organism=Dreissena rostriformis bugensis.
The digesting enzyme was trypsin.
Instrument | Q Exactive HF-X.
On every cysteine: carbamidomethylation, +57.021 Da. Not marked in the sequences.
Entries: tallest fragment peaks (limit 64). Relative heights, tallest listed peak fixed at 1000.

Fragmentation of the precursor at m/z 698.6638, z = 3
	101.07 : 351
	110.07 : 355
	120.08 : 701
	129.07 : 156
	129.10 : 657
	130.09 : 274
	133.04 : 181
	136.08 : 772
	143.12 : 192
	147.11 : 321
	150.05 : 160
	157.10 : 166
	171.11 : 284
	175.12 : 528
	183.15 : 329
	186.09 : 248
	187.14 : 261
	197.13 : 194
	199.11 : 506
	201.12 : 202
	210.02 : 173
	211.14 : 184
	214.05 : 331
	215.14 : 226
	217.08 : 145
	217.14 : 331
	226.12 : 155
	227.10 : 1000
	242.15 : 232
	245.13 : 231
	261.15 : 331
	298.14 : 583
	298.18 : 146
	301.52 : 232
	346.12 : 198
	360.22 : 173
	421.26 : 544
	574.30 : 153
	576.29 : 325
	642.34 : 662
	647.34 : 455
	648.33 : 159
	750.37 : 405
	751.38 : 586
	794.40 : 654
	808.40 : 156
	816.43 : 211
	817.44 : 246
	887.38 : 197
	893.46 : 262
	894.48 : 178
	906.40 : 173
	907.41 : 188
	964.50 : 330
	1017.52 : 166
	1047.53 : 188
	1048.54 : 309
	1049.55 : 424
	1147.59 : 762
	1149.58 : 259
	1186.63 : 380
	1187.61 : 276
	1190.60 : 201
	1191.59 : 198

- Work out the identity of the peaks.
  120.08 -> imm(F); 129.10 -> y1-H2O; 130.09 -> y1-NH3; 133.04 -> imm(C(cam)); 147.11 -> y1; 186.09 -> b2; 261.15 -> y2; 346.12 -> b3; 360.22 -> y3; 576.29 -> y5; 647.34 -> y6; 794.40 -> y7; 893.46 -> y8; 964.50 -> y9; 1190.60 -> y11

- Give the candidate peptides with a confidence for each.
  ANCIDSTAAPEAVFASEVNK 99%

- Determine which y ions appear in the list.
  y1, y2, y3, y5, y6, y7, y8, y9 and y11.

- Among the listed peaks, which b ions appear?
  b2 and b3.